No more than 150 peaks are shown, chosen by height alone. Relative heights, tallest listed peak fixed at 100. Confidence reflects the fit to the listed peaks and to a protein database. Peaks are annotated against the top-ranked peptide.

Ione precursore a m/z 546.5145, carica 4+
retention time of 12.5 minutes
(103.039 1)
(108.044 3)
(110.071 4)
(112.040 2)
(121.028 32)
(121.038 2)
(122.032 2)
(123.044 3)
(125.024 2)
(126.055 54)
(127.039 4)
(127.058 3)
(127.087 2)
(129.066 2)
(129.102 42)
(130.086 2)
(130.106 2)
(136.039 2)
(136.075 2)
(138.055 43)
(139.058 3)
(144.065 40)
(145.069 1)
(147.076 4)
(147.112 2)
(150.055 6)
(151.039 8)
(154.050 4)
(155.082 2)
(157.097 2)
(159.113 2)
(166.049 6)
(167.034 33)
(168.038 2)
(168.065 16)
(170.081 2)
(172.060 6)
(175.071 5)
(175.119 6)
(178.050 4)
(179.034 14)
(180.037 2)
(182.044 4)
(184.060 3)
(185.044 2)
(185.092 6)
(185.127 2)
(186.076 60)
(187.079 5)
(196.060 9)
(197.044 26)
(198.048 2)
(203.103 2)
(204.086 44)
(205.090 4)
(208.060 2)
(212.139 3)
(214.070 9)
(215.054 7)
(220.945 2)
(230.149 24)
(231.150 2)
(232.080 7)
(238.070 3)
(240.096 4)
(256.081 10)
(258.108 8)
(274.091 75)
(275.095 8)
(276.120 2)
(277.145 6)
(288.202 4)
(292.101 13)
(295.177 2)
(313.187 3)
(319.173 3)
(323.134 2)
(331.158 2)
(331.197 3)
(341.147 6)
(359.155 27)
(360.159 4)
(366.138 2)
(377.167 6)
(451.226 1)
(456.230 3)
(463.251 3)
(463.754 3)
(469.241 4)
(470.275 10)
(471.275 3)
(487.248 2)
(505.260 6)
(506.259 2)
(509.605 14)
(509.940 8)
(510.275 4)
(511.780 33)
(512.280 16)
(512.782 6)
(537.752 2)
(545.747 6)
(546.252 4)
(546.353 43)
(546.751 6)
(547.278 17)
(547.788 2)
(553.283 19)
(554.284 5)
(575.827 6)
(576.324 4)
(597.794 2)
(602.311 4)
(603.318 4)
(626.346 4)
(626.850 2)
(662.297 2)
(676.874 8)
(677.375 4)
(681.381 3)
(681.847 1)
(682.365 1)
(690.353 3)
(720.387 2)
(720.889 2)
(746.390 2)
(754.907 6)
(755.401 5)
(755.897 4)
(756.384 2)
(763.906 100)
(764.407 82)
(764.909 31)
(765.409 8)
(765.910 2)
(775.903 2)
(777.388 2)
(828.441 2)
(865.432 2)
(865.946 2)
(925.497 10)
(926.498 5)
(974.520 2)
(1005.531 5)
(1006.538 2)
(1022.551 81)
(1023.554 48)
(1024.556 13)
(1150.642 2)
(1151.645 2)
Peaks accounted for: 175.119 (y1 +R), 319.173 (y3 +GS), 456.230 (y4 +H), 553.283 (y5 +P), 277.145 (y5++), 681.381 (y6 +K), 828.441 (y7 +F), 925.497 (y8 +P), 463.251 (y8++), 1022.551 (y9 +P), 511.780 (y9++), 1150.642 (y10 +K), 575.827 (y10++), 626.346 (y11++ +T), 676.874 (y12++ +T), 720.387 (y13++ +S), 175.071 (b2 +SS), 276.120 (b3 +T), 377.167 (b4 +T), 505.260 (b5 +K), 602.311 (b6 +P), 974.520 (b9 +PFK), 1005.531 (y9-NH3), 258.108 (b3-H2O), 359.155 (b4-H2O), 487.248 (b5-H2O), 147.076 (a2), 138.055 (oxonium HexNAc fragment), 144.065 (oxonium HexNAc fragment), 168.065 (oxonium HexNAc-2H2O), 186.076 (oxonium HexNAc-H2O), 204.086 (oxonium HexNAc), 274.091 (oxonium NeuAc-H2O), 292.101 (oxonium NeuAc), 366.138 (oxonium HexHexNAc), 509.605 (Y0+++), 763.906 (Y0++), 865.432 (Y1++), 185.092 (int(TT-H2O)), 203.103 (int(TT)), 212.139 (int(TK-H2O)), 230.149 (int(TK)), 313.187 (int(TTK-H2O)), 331.197 (int(TTK)), 470.275 (int(KPPF)), 110.071 (imm H), 139.058 (oxonium HexNAc fragment isotope), 145.069 (oxonium HexNAc fragment isotope), 187.079 (oxonium HexNAc-H2O isotope), 205.090 (oxonium HexNAc isotope), 231.150 (int(TK) isotope), 275.095 (oxonium NeuAc-H2O isotope), 360.159 (b4-H2O isotope), 463.754 (y8++ isotope), 471.275 (int(KPPF) isotope), 506.259 (b5 isotope), 509.940 (Y0+++ isotope), 510.275 (Y0+++ 2nd isotope), 512.280 (y9++ isotope), 512.782 (y9++ 2nd isotope), 554.284 (y5 isotope), 576.324 (y10++ isotope), 626.850 (y11++ isotope), 677.375 (y12++ isotope), 720.889 (y13++ isotope), 764.407 (Y0++ isotope), 764.909 (Y0++ 2nd isotope), 765.409 (Y0++ 3rd isotope), 926.498 (y8 isotope), 1006.538 (y9-NH3 isotope), 1023.554 (y9 isotope), 1024.556 (y9 2nd isotope), 1151.645 (y10 isotope)
Likeliest peptide: SSTTKPPFKPHGSR plus O-linked sugar of composition HexNAc1Hex1NeuAc1 (+656.228 Da), site not determined (confidence 90%)
Precursor neutral mass: 2182.029 Da

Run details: Peptides were generated by digestion with trypsin. Acquisition instrument: Q Exactive HF-X.